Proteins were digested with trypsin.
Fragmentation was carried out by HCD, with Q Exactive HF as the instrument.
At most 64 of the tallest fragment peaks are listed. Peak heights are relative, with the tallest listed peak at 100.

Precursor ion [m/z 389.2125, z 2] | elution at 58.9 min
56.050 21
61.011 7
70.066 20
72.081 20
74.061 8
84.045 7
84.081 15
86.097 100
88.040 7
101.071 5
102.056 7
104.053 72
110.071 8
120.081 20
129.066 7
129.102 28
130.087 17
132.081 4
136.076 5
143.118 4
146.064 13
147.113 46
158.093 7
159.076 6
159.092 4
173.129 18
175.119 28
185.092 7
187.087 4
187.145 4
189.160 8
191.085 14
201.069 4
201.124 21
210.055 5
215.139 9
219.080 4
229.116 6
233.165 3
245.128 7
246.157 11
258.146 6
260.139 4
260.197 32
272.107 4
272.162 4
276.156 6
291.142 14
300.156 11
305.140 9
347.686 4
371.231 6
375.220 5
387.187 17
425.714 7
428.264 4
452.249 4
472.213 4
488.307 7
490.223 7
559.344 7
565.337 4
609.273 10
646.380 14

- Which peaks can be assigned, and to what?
  y1 (147.11); y2 (260.20); y3 (375.22); y4 (488.31); y5 (559.34); y6 (646.38); b2 (219.08); y1-H2O (129.10); y1-NH3 (130.09); b2-H2O (201.07); b3-H2O (272.11); a2 (191.09); int. SA (159.08); int. LD-CO (201.12); int. LD (229.12); int. SAL (272.16); int. ALD (300.16); int. SALD (387.19); immonium K-NH3 (84.08); immonium L/I (86.10); immonium D (88.04); immonium M (104.05)

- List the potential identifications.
  MSALDIK
P(correct): 99%
Next best: -

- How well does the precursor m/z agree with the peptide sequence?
  Theoretical m/z = 389.2124, thus error = +0.3 ppm.

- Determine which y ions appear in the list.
  y1, y2, y3, y4, y5 and y6.

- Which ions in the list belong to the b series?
  b2.